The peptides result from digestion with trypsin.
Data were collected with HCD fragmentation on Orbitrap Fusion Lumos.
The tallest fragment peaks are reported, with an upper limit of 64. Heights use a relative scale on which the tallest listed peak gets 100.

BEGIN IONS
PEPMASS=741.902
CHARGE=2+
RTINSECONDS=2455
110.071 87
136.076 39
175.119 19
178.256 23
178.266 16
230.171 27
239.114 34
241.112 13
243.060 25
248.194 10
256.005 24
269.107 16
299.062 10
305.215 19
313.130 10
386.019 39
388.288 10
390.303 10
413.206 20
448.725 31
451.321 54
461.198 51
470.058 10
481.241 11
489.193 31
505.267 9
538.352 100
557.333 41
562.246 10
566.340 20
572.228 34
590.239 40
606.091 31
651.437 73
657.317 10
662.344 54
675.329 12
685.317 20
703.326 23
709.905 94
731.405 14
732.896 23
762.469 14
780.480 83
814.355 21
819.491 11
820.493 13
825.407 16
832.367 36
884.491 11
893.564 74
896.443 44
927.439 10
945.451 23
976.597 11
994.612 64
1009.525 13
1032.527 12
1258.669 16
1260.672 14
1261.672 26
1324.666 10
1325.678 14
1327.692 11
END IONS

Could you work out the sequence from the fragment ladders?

Precursor (2+) at m/z 741.902: neutral mass 1481.789 Da.

Take water plus a proton (19.018) as the start and read the y series from the C-terminus:
y1 451.321: +432.303 = K(+304.21)
y2 538.352: +87.031 = S
y3 651.437: +113.085 = L/I
y4 780.480: +129.043 = E
y5 893.564: +113.084 = L/I
y6 994.612: +101.048 = T
Remainder from the last y ion to MH+: 488.18 = a stretch of undetermined residues

b series read N-terminus first; origin at a proton (1.007):
b ion 489.193: +488.186 = a stretch of undetermined residues
b ion 590.239: +101.046 = T
b ion 703.326: +113.087 = L/I
b ion 832.367: +129.041 = E
b ion 945.451: +113.084 = L/I
Going from the last b ion to the whole peptide (MH+ minus water): 519.34 = a gap that fits K(+304.21) + S (order open)

Together the steps give <gap 488.186>TLELSK[TMTpro], with each open stretch written as its mass. Read L as L or I.

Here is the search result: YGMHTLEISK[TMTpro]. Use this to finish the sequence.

YGMH weighs 488.184, for the gap of 488.186.
Total: 1481.787 Da calculated, 1481.789 Da from the precursor.

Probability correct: 99%
Peak labels:
110.071 imm H
136.076 imm Y
239.114 internal-HT
241.112 internal-MH-CO
269.107 internal-MH
305.215 cleaved tag
451.321 y1
461.198 a4
481.241 internal-HTLE
489.193 b4
538.352 y2
557.333 y7-H2O++
562.246 a5
566.340 y7++
572.228 b5-H2O
590.239 b5
651.437 y3
675.329 a6
685.317 b6-H2O
703.326 b6
732.896 prec-H2O++
762.469 y4-H2O
780.480 y4
814.355 b7-H2O
832.367 b7
893.564 y5
927.439 b8-H2O
945.451 b8
976.597 y6-H2O
994.612 y6